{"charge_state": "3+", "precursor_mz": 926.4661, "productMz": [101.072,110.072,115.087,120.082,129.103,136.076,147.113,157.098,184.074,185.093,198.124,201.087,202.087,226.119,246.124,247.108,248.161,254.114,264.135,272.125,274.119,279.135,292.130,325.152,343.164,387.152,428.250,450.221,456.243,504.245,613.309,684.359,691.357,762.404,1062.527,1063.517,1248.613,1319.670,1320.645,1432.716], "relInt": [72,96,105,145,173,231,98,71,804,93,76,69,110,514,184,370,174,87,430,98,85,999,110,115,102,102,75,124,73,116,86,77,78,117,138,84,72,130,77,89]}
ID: QYPSSALLDAEAVIASVYHAAAVSDTK
Confidence: 0.90
Modified residues: none | Formula: C123H193N31O42 | Theoretical neutral mass: 2776.3919 Da | Precursor mass error: -5.6 ppm | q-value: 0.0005 | Source protein: Uncharacterized protein (NCU00372, Q7RYT7) | Species: Neurospora crassa | Precursor neutral mass: 2776.376 Da
Peaks accounted for: 101.072 a(1), 110.072 Imm-H, 129.103 y(1)-H2O, 136.076 Imm-Y, 147.113 y(1), 248.161 y(2), 254.114 PSS-H2O internal, 264.135 a(2), 272.125 PSS internal, 274.119 b(2)-H2O, 292.130 b(2), 343.164 PSSA internal, 387.152 DAEA internal, 450.221 y(4), 456.243 PSSAL internal, 691.357 y(7), 762.404 y(8), 1062.527 y(10), 1248.613 y(12), 1319.670 y(13)

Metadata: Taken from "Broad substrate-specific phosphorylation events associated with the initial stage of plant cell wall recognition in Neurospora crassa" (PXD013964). The sample derives from Neurospora crassa. Conditions of this sample: strain: FGSC 2489; genotype: wild type; medium: Vogel's salts, pre-grown on 2% sucrose; treatment: D-xylose; dose: 2 mM; time: 2 minute. The sample was digested using trypsin. Analysis was carried out on Q Exactive.